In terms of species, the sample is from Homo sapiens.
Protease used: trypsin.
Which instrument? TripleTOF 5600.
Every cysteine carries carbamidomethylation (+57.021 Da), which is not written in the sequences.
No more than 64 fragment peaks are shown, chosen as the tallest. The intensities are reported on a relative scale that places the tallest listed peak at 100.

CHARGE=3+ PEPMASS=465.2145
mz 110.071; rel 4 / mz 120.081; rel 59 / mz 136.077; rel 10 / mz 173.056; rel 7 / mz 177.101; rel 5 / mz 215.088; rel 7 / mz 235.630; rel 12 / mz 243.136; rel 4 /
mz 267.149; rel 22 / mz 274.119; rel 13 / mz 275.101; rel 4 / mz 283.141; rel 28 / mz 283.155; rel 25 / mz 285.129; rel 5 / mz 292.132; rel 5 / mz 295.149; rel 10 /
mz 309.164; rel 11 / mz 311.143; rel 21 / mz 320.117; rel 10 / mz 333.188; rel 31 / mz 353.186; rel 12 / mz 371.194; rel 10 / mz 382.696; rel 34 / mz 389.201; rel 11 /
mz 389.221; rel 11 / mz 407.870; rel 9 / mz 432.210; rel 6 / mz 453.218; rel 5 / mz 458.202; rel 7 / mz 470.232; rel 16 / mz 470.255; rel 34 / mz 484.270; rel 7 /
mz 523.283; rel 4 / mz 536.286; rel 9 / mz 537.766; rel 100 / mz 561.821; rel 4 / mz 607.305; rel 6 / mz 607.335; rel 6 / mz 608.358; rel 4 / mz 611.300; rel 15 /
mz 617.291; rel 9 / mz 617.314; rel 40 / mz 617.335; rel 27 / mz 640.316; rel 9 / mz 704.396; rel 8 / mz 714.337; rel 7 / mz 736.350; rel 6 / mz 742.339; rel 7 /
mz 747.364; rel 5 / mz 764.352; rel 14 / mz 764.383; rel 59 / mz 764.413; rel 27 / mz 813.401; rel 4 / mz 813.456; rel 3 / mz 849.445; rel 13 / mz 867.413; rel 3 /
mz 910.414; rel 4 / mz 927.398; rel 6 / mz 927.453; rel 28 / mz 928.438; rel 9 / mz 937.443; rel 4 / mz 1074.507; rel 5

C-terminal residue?
Residue: arginine (R).

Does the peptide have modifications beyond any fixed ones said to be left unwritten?
Modifications to report: none.

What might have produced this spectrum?
DGFFYFFHGTR
Probability correct: 0.99

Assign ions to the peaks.
110.071,immonium H
120.081,immonium F
136.077,immonium Y
173.056,b2
235.630,y4^2+
292.132,a3
309.164,y5^2+
333.188,y3
382.696,y6^2+
407.870,y9^3+
453.218,y4-NH3
470.255,y4
537.766,y8^2+
611.300,y9^2+
617.314,y5
747.364,y6-NH3
764.383,y6
910.414,y7-NH3
927.453,y7
1074.507,y8